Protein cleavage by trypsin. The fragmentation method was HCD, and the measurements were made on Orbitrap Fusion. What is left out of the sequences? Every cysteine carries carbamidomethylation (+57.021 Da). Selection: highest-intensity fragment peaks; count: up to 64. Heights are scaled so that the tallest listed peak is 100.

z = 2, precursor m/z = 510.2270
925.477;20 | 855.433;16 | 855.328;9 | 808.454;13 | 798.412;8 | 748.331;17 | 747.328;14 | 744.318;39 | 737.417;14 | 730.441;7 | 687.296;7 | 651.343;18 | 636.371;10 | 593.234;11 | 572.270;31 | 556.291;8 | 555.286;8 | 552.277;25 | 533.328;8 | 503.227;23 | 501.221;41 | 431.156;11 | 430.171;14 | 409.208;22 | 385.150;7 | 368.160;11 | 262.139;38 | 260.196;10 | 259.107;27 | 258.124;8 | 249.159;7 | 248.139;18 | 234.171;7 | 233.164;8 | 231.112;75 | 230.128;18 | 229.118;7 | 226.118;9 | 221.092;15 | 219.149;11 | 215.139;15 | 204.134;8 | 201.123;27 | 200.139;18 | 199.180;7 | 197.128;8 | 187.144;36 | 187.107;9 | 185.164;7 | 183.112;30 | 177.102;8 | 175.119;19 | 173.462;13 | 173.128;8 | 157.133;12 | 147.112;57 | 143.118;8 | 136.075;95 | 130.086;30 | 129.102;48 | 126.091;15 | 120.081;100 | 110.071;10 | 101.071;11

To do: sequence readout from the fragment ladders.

The 2+ precursor ion, m/z 510.2270, has neutral mass 1018.439 Da.

The y ladder begins at 19.018 (water plus a proton) and is read from the C-terminus:
y1 147.112: +128.094 = K
y2 262.139: +115.027 = D
y3 409.208: +147.069 = F
y4 572.270: +163.062 = Y
y5 687.296: +115.026 = D
y6 744.318: +57.022 = G
From the last y ion to the whole peptide (MH+): 275.13 = a gap that fits F + Q, or K + M(+15.99) (order open)

So far the sequence reads [275.13 Da]GDYFDK, with masses in place of the unread parts.

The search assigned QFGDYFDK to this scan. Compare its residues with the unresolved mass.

275.13: QF, 275.127 by calculation
The whole peptide comes to 1018.440 Da, against 1018.439 measured.

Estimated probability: 0.99
Marked peaks:
101.071  a_1
120.081  F immonium
129.102  y_1-H2O
130.086  y_1-NH3
136.075  Y immonium
147.112  y_1
248.139  a_2
258.124  b_2-H2O
259.107  b_2-NH3
262.139  y_2
409.208  y_3
430.171  b_4-H2O
431.156  b_4-NH3
501.221  prec-H2O^2
572.270  y_4
593.234  b_5-H2O
687.296  y_5
744.318  y_6
855.328  b_7-H2O